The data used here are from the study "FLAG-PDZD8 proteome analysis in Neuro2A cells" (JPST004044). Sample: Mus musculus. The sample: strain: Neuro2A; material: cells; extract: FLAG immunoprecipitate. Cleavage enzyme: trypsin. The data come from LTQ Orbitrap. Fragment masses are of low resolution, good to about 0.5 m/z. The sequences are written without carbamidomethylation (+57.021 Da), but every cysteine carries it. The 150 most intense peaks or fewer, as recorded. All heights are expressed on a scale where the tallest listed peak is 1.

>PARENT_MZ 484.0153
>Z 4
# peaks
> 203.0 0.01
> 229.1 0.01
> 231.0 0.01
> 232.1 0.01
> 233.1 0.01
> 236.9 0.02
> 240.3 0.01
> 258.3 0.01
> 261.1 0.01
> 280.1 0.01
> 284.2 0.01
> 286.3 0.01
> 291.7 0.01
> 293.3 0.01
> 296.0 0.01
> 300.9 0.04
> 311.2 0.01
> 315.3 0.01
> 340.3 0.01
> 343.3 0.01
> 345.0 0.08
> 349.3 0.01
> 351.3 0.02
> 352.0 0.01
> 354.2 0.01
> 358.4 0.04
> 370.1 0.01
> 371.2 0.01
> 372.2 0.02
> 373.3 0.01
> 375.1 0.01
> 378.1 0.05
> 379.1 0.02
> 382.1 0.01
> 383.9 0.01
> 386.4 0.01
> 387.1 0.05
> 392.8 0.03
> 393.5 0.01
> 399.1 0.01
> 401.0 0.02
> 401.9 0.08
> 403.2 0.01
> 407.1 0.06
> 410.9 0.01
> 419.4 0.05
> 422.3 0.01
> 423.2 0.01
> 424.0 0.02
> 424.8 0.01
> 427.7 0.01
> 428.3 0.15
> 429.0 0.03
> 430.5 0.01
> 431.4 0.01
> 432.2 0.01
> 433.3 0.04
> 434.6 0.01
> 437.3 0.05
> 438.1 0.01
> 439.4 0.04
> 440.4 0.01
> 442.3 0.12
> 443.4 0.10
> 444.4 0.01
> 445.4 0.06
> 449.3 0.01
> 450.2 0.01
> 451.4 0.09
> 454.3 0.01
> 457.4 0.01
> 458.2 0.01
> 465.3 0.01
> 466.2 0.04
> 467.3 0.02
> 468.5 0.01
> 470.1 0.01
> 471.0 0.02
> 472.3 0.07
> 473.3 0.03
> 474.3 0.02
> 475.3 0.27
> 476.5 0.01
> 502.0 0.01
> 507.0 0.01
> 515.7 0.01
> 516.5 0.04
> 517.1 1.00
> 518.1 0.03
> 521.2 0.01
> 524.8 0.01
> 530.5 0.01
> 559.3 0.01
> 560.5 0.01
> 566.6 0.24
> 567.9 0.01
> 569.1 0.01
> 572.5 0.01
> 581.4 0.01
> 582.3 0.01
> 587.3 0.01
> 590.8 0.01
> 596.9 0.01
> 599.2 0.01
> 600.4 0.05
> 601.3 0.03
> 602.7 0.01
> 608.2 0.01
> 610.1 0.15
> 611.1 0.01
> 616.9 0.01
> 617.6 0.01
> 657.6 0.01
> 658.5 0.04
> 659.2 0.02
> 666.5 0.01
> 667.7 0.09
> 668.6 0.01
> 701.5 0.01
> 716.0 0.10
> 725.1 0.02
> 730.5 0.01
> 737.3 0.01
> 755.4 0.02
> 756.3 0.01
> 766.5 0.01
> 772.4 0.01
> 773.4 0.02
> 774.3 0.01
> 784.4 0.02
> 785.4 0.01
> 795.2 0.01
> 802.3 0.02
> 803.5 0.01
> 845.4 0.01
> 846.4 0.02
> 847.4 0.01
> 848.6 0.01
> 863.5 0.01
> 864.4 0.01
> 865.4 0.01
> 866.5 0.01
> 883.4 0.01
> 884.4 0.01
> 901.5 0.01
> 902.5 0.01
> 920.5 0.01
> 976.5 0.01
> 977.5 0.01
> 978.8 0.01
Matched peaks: 517.1 is y9(2+), 566.6 is y10(2+) +V, 610.1 is y11(2+) +S, 407.1 is y11(3+), 667.7 is y12(2+) +D, 445.4 is y12(3+), 725.1 is y13(2+) +D, 600.4 is b6, 358.4 is b7(2+) +D, 802.3 is b8 +S, 401.9 is b8(2+), 451.4 is b9(2+) +V, 716.0 is y13-18(2+), 442.3 is b9-18(2+), 345.0 is y9(3+) or y3, 601.3 is b6 M+1, 803.5 is b8 M+1
Peptide: KEGGLDDSVFIAVKEIGR [confident, 99%]
Modified residues: none | Calculated mass: 1932.0316 Da | Share of listed intensity explained: 53% | Cleavages seen: 5 of 17 | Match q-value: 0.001 | Protein's organism: Mus musculus